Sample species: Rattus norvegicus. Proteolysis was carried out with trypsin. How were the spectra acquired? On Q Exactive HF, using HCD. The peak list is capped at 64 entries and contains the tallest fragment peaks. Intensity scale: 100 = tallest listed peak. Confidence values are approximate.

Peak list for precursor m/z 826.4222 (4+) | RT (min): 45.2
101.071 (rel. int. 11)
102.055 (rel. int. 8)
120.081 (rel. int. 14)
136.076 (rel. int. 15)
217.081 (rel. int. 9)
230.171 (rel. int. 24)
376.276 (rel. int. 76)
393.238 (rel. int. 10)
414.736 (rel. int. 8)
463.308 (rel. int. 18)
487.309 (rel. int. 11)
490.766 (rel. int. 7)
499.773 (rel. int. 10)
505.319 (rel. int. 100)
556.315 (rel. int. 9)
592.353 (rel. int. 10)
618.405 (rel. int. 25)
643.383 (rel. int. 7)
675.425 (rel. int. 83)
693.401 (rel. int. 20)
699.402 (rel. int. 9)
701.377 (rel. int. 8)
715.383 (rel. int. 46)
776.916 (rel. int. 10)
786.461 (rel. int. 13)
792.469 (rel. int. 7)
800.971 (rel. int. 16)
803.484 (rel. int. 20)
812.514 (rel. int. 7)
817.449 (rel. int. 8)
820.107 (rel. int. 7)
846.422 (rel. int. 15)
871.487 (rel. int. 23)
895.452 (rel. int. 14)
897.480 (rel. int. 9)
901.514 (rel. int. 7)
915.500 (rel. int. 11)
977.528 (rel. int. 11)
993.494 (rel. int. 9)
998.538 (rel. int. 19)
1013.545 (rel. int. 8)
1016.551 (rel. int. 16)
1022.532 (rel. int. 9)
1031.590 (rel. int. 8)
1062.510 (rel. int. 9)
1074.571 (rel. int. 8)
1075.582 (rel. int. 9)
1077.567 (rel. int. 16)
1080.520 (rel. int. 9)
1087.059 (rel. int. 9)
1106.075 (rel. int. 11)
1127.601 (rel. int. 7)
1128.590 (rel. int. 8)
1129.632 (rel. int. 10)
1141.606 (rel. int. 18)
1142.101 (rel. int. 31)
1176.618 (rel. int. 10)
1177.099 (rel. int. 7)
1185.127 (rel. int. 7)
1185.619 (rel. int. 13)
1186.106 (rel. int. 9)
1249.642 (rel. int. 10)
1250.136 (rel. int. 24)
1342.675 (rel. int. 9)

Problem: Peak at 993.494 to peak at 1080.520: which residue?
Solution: Spacing 87.026 -> serine (S), residue mass 87.032.

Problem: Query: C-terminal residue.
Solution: K, lysine.

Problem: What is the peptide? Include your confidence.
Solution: [+229.1629]-GEVAEMFSYEESNPK[+229.1629]DPAAVTESK[+229.1629]
Probability correct: 99%
Other candidates: none

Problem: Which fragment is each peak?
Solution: 376.276 [y1], 715.383 [b5], 230.171 [intact tag], 693.401 [y4], 463.308 [y2], 800.971 [y11^2], 846.422 [b6], 136.076 [Y immonium], 120.081 [F immonium], 487.309 [a3], 592.353 [y3], 1080.520 [b8], 1062.510 [b8-H2O], 993.494 [b7], 102.055 [E immonium], 1031.590 [y8], 901.514 [y13^2], 792.469 [y5]
Likely co-fragmented peptide: [+229.1629]-LEQDLSTIQSIQRPDAEGASEQGLEK[+229.1629] [z=4] - 505.319 [y2], 618.405 [y3], 675.425 [y4], 803.484 [y5], 915.500 [b6], 1016.551 [b7], 1129.632 [b8]